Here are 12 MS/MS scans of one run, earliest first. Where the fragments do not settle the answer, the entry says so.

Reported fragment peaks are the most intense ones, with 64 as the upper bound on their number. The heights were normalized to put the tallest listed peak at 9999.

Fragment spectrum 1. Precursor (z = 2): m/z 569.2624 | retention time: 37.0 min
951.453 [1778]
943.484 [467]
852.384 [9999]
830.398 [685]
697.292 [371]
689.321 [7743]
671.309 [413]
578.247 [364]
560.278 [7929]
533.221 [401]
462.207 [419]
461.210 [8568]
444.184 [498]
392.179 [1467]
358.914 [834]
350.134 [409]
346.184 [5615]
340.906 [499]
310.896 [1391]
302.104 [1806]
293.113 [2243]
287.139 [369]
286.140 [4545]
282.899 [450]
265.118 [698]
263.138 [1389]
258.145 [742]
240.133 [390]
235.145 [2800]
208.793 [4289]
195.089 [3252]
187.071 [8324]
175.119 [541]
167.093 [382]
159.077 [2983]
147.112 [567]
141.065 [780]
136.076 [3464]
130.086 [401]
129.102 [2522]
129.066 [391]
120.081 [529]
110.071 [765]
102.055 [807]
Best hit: GEVYEVN[+0.9840]GNR
Confidence: 99%
Competing matches: n/a
Precursor error: +0.4 ppm
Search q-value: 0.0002
Ion assignments:
  102.055 Imm-E
  136.076 Imm-Y
  159.077 a2
  175.119 y1
  187.071 b2
  235.145 internal VY-CO
  258.145 a3
  263.138 internal VY
  265.118 internal YE-CO
  286.140 b3
  293.113 internal YE
  346.184 y3
  392.179 internal EVY
  444.184 y4-NH3
  461.210 y4
  560.278 y5
  578.247 b5
  671.309 y6-H2O
  689.321 y6
  852.384 y7
  951.453 y8

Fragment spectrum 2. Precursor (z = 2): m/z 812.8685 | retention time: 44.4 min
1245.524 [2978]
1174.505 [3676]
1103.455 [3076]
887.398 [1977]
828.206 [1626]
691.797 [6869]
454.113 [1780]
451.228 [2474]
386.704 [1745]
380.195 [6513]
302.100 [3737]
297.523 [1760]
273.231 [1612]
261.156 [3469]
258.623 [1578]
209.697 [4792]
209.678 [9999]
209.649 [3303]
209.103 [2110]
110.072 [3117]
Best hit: ELHAATN[+0.9840]SFNYDNK
Confidence: 80%
Competing matches: ELHAATNSFN[+0.9840]YDNK (5%); anything else (15%)
The doubt is over which residue is modified.
Ion assignments (top candidate):
  110.072 Imm-H
  209.103 internal HA
  261.156 y2
  380.195 b3
  451.228 b4
  691.797 y12(2+)
  887.398 y7
  1103.455 y9
  1174.505 y10
  1245.524 y11

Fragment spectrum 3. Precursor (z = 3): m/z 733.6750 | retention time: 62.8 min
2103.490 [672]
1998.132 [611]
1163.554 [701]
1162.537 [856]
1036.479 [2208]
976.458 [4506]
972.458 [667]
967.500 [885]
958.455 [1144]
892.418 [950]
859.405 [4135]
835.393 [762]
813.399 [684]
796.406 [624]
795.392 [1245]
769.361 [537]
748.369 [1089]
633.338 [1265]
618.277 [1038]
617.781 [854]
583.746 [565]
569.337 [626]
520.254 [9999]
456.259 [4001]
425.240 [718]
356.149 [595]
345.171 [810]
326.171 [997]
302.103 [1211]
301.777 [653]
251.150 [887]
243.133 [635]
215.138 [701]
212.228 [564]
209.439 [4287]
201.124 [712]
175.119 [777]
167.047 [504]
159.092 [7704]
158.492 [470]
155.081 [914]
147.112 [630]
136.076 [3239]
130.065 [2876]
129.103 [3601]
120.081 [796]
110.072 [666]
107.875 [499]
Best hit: KPIEEESYWGSGSDIPTM[+15.9949]R selected as M+1
Confidence: 98%
Competing matches: n/a
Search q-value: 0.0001
Ion assignments:
  136.076 Imm-Y
  159.092 Imm-W
  175.119 y1
  215.138 internal IE-CO
  243.133 internal IE
  326.171 internal DIP
  456.259 y4-CH4SO
  520.254 y4
  569.337 y5-CH4SO
  633.338 y5
  748.369 y6
  795.392 b7-H2O
  813.399 b7
  835.393 y7
  892.418 y8
  958.455 b8-H2O
  976.458 b8
  1036.479 y10
  1162.537 b9

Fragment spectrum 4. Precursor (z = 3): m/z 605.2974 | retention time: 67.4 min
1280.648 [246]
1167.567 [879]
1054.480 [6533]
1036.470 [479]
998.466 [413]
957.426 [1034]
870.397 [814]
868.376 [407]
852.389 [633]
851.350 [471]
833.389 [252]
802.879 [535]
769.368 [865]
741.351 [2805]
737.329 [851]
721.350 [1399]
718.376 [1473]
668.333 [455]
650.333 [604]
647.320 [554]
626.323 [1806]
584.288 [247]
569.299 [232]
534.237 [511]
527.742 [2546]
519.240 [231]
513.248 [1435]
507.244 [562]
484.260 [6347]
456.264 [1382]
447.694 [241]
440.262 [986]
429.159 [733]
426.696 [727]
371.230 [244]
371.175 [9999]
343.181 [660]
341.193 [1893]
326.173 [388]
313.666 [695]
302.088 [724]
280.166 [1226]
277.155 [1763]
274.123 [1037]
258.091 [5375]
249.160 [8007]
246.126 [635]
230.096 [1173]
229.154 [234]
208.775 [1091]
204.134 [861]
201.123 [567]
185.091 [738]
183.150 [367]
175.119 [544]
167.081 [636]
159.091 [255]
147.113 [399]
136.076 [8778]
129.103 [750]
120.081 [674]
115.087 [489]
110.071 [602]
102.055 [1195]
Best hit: LYPC[+57.0215]IIPSEN[+0.9840]GEVHGK
Confidence: 99%
Competing matches: n/a
Precursor error: -0.7 ppm
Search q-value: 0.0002
Ion assignments:
  102.055 Imm-E
  110.071 Imm-H
  129.103 y1-H2O
  136.076 Imm-Y
  147.113 y1
  167.081 internal PS-H2O
  185.091 internal PS
  204.134 y2
  230.096 internal PC[+57.0215]-CO
  246.126 internal C[+57.0215]I-CO
  249.160 a2
  258.091 internal PC[+57.0215]
  274.123 internal C[+57.0215]I
  277.155 b2
  313.666 y6(2+)
  341.193 y3
  371.175 y7(2+)
  426.696 y8-H2O(2+)
  429.159 internal PSEN[+0.9840]
  440.262 y4
  484.260 internal PC[+57.0215]II
  513.248 y14(3+)
  527.742 y10(2+)
  534.237 b4
  569.299 y5
  584.288 y11(2+)
  626.323 y6
  647.320 b5
  741.351 y7
  769.368 y14(2+)
  852.389 y8-H2O
  870.397 y8
  957.426 y9
  1036.470 y10-H2O
  1054.480 y10
  1167.567 y11
  1280.648 y12

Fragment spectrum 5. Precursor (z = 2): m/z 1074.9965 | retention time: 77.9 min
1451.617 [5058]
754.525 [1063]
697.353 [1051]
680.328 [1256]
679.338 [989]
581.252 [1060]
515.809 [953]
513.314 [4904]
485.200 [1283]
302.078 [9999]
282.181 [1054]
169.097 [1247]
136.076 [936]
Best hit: DNSPALVFQDDGGGM[+15.9949]DPAGLR selected as M+1
Confidence: 60%
Competing matches: anything else (40%)
Ion assignments:
  169.097 internal PA
  282.181 internal PAL
  485.200 b5
  513.314 y5
  581.252 b6-NH3
  679.338 b7-H2O
  680.328 b7-NH3
  697.353 b7
  1451.617 y14

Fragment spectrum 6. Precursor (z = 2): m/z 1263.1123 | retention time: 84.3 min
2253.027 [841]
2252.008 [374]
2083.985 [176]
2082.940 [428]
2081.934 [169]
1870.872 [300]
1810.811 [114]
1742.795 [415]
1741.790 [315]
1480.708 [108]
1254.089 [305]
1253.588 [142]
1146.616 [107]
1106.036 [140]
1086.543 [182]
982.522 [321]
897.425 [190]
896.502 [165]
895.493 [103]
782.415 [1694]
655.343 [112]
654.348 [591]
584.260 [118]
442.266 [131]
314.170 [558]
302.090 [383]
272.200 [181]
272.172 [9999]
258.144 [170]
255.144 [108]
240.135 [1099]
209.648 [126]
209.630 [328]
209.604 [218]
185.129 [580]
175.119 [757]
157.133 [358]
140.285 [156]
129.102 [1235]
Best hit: ALEKPDGGEFGN[+0.9840]YYSLPALNDPR selected as M+1
Confidence: 80%
Competing matches: ALEKPDGGEFGNYYSLPALNDPR selected as M+2 (5%)
Deamidation and a 13C precursor both add about 1 Da.
Ion assignments (top candidate):
  157.133 a2
  175.119 y1
  185.129 b2
  240.135 internal EK-H2O
  255.144 y2-NH3
  258.144 internal EK
  272.172 y2
  314.170 b3
  442.266 b4
  654.348 b6
  782.415 y7
  895.493 y8
  896.502 y8 isotope
  897.425 b9
  982.522 y9
  1106.036 y20(2+)
  1253.588 parent-H2O(2+)
  1254.089 parent-NH3(2+)
  1480.708 y13
  1742.795 b16
  1870.872 y17
  2082.940 y19
  2253.027 b21

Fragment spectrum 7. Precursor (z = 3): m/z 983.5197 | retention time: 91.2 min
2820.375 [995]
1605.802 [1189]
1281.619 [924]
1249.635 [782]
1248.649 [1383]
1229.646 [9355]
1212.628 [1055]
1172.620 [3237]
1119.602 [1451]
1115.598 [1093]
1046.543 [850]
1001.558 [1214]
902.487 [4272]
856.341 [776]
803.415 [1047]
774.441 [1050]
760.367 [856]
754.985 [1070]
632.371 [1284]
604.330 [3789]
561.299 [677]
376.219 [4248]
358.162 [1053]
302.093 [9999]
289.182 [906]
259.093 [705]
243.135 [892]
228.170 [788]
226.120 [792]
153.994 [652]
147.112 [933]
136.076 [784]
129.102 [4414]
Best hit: VKYQLTSEGIELEDIGGNVQAVEVSAAK selected as M+1
Confidence: 99%
Competing matches: n/a
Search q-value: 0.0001
Ion assignments:
  129.102 y1-H2O
  136.076 Imm-Y
  147.112 y1
  228.170 b2
  243.135 internal IE
  289.182 y3
  358.162 internal LED
  376.219 y4
  604.330 y6
  632.371 b5
  774.441 y8
  803.415 b14(2+)
  902.487 y9
  1001.558 y10
  1115.598 y11
  1119.602 b10
  1172.620 y12
  1212.628 y13-NH3
  1229.646 y13
  1248.649 b11
  1605.802 b14

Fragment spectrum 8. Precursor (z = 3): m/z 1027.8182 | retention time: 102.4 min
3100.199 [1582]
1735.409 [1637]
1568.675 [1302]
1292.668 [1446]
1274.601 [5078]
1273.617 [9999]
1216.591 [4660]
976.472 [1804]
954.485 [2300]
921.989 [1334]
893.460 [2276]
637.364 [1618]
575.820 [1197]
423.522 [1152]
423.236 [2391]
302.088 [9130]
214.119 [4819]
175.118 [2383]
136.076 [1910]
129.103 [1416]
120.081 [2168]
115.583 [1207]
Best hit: KTC[+57.0215]LYQVSYGDGSFTVGDFSTETLTFR selected as M+2
Confidence: 90%
Competing matches: n/a
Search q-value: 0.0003
Ion assignments:
  120.081 Imm-F
  136.076 Imm-Y
  175.118 y1
  423.236 y3
  637.364 y5
  893.460 b7
  954.485 y8
  1216.591 y10
  1273.617 y11

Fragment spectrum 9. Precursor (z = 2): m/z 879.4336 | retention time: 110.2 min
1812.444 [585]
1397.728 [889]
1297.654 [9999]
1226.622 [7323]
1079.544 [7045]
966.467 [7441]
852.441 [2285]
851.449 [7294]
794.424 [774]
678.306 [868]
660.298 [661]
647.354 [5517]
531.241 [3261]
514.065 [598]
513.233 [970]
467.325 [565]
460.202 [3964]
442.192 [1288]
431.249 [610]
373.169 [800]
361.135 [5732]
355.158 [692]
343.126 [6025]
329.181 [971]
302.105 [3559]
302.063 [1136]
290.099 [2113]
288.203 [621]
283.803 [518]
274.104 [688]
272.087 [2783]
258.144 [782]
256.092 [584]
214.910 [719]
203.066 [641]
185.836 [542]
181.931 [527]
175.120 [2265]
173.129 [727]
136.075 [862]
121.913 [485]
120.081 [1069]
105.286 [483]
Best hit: SDSAVAFIDGFPEFVR selected as M+1
Confidence: 99%
Competing matches: n/a
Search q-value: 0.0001
Ion assignments:
  120.081 Imm-F
  175.120 y1
  203.066 b2
  256.092 internal DSA-H2O
  258.144 internal SAV
  272.087 b3-H2O
  274.104 internal DSA
  290.099 b3
  329.181 internal SAVA
  343.126 b4-H2O
  361.135 b4
  373.169 internal DSAV
  442.192 b5-H2O
  460.202 b5
  513.233 b6-H2O
  531.241 b6
  647.354 y5
  660.298 b7-H2O
  678.306 b7
  794.424 y6
  851.449 y7
  966.467 y8
  1079.544 y9
  1226.622 y10
  1297.654 y11

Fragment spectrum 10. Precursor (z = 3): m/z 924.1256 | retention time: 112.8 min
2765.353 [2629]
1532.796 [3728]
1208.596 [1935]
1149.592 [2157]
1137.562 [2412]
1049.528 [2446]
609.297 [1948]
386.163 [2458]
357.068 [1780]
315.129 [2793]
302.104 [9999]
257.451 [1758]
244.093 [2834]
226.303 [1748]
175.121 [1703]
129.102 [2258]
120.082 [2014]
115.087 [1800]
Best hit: AAGDASSSFSDLKPQVAYLEDIISER selected as M+1
Confidence: 60%
Competing matches: anything else (40%)
Ion assignments:
  115.087 a2
  120.082 Imm-F
  175.121 y1
  244.093 internal AGD
  315.129 b4
  386.163 b5
  1137.562 y9
  1208.596 y10
  1532.796 y13

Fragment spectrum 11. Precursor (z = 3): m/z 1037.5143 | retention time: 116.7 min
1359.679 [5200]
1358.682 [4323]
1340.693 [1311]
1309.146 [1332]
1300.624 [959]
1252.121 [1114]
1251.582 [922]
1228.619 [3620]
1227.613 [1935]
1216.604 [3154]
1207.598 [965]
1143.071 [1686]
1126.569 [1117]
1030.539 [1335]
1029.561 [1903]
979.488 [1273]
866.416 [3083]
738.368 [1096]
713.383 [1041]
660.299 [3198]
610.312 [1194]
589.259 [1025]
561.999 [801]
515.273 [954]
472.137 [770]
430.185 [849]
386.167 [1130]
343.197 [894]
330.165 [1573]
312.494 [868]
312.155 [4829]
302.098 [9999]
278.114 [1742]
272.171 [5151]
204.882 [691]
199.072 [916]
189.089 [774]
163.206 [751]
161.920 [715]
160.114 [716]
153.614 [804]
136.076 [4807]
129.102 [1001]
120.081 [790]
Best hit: ESLYNAFDN[+0.9840]GITSDQIITFLQQNSHPR selected as M+1
Confidence: 85%
Competing matches: ESLYNAFDNGITSDQ[+0.9840]IITFLQQNSHPR selected as M+1 (5%)
Ion assignments (top candidate):
  120.081 Imm-F
  136.076 Imm-Y
  189.089 a2
  199.072 b2-H2O
  272.171 y2
  278.114 internal YN
  312.155 b3-H2O
  330.165 b3
  589.259 b5-H2O
  610.312 y5
  660.299 b6-H2O
  738.368 y6
  866.416 y7
  979.488 y8
  1126.569 y9
  1143.071 y20(2+)
  1207.598 y21-H2O(2+)
  1216.604 y21(2+)
  1227.613 y10
  1228.619 y10 isotope
  1252.121 y22(2+)
  1300.624 y23-NH3(2+)
  1309.146 y23(2+)
  1340.693 y11

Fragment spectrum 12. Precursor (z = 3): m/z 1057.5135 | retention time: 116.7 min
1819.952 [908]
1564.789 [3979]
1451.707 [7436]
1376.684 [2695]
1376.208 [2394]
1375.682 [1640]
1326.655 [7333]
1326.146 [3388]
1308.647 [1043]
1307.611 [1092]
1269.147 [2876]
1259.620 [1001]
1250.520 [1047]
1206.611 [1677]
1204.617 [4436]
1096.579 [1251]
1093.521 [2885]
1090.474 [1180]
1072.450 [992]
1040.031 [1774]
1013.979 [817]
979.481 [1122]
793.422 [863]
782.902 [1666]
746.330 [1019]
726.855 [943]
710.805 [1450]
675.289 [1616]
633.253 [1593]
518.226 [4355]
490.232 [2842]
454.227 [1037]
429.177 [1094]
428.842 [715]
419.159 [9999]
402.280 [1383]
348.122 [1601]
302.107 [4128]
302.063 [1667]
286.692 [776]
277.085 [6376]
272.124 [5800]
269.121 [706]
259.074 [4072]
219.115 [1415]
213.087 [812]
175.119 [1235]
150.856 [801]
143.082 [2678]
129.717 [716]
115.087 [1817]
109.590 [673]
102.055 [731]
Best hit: AAEM[+15.9949]VDENTIC[+57.0215]VAAILGSTLNGEFEDVKR selected as M+2
Confidence: 99%
Competing matches: n/a
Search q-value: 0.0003
Ion assignments:
  102.055 Imm-E
  115.087 a2
  143.082 b2
  175.119 y1
  259.074 internal EM[+15.9949]-H2O
  272.124 b3
  277.085 internal EM[+15.9949]
  348.122 internal AEM[+15.9949]
  402.280 y3
  419.159 b4
  454.227 b5-CH4SO
  490.232 a5
  518.226 b5
  633.253 b6
  782.902 y14(2+)
  793.422 y6
  979.481 y8
  1040.031 y19(2+)
  1072.450 b10-H2O
  1090.474 b10
  1093.521 y9
  1096.579 y20(2+)
  1206.611 y10
  1259.620 y23-H2O(2+)
  1326.146 y24(2+)
  1326.655 y24(2+) isotope
  1375.682 y25(2+)
  1376.684 y12-H2O
  1451.707 y13
  1564.789 y14
  1819.952 y17

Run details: Sampled organism(s): Arabidopsis thaliana. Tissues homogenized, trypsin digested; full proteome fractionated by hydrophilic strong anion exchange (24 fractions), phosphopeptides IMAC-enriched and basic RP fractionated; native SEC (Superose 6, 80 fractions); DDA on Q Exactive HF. Conditions of this sample: strain: Columbia-0; genotype: wild type. Protein cleavage by trypsin. MS/MS on Q Exactive HF, fragmentation by HCD.